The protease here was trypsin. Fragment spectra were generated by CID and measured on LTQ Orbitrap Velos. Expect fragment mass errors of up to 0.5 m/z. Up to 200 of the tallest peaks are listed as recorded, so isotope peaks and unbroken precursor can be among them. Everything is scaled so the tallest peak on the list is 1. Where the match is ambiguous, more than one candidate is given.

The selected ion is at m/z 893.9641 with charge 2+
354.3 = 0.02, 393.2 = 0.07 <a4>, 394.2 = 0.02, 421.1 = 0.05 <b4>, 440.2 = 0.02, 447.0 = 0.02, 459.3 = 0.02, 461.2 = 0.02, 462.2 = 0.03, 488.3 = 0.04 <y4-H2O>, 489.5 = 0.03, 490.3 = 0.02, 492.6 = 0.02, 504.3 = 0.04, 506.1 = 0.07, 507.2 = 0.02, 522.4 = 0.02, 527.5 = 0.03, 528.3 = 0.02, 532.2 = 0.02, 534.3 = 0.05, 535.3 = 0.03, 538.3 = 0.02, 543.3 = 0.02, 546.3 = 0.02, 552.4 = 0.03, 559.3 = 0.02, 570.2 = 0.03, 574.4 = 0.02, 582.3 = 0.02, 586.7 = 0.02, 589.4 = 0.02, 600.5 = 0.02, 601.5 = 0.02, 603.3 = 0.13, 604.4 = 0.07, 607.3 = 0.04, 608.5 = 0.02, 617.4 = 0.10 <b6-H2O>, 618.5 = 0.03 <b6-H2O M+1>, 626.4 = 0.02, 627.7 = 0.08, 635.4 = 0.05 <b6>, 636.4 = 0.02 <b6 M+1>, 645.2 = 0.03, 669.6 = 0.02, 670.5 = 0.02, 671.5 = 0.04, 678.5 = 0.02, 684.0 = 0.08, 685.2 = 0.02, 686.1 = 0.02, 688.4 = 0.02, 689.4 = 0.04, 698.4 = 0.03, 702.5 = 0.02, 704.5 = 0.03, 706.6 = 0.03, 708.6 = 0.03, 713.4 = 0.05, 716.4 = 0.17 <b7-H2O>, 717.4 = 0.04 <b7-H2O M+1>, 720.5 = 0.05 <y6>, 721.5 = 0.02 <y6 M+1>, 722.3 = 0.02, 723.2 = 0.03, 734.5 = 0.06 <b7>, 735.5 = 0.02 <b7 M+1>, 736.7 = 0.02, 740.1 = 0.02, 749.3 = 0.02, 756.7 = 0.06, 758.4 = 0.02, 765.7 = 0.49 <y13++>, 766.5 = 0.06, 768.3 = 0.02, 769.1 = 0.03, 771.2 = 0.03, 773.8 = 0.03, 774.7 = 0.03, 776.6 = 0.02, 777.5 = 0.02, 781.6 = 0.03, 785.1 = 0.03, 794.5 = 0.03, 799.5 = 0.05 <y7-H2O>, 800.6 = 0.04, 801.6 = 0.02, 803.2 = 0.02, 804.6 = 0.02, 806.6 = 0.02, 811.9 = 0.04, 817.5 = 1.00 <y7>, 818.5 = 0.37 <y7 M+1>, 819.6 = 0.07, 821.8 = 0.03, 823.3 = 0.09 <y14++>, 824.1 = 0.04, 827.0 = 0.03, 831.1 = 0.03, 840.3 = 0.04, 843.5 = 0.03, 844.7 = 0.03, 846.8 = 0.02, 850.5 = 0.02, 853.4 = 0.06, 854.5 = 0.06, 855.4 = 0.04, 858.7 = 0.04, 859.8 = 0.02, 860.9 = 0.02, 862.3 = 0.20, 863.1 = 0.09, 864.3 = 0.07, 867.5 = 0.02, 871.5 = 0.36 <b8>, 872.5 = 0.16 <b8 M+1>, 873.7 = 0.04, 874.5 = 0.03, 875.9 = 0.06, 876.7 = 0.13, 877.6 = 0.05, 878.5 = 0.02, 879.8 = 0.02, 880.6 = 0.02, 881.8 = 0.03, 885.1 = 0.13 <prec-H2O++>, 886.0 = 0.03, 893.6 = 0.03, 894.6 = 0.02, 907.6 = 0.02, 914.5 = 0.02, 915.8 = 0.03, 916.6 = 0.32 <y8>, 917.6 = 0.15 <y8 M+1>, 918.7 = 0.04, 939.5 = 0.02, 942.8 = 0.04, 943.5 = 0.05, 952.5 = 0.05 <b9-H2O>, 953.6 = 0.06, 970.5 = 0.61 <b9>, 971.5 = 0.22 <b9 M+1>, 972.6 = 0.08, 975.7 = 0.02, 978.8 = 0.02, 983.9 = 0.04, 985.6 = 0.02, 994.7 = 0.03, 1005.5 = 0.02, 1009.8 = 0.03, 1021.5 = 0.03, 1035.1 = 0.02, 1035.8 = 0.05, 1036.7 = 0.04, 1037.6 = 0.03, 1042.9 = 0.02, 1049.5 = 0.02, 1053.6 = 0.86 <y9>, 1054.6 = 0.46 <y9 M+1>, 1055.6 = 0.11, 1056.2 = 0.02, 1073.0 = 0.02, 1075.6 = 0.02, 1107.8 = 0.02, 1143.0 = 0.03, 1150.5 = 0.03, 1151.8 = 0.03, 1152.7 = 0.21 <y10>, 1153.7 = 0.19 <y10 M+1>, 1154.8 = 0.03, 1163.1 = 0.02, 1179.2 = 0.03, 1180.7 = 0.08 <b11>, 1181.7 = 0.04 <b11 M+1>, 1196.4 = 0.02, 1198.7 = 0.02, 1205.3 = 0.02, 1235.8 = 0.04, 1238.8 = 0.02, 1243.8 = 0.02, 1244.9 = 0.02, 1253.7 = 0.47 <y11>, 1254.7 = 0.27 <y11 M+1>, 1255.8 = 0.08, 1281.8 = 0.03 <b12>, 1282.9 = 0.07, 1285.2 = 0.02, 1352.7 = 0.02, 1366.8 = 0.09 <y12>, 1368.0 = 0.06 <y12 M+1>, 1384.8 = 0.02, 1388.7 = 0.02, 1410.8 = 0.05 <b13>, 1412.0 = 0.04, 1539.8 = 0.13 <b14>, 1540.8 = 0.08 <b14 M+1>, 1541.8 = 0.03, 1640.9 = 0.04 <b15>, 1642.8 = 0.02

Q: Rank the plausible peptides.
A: AADYITVHVPLTEETK (99%)

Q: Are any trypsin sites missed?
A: It has none.

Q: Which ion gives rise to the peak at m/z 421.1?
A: Ion b4 is the peak at m/z 421.1: the first 4 residues (AADY), charge 1+.

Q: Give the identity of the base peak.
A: It is y7 at m/z 817.5: the last 7 residues (PLTEETK), charge 1+.

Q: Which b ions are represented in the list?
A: b4, b6, b7, b8, b9, b11, b12, b13, b14 and b15.